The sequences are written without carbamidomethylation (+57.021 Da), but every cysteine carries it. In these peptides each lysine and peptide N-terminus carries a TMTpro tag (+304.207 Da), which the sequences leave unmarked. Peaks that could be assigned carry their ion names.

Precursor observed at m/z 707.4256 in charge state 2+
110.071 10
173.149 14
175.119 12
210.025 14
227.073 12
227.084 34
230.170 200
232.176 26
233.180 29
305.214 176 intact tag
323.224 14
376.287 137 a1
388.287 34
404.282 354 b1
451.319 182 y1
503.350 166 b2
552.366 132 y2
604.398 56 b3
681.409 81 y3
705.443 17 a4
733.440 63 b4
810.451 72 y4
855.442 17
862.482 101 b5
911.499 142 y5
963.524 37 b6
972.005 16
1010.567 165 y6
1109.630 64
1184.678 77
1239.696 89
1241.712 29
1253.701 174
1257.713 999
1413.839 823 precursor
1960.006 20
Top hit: VVTEETK, probability 0.99
PTMs: only the fixed ones | Elemental formula: C50[13C]14H110N10[15N]4O20 | Theoretical neutral mass: 1412.8372 Da | Mass error: -0.4 ppm | Share of listed intensity explained: 59% | Bond coverage: 6 of 6 | Measured neutral mass: 1412.837 Da

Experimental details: Peptides were generated by digestion with trypsin. The instrument in this experiment was Orbitrap Exploris 480. Processing: isotope clusters collapsed and converted to charge 1; other peaks left as measured.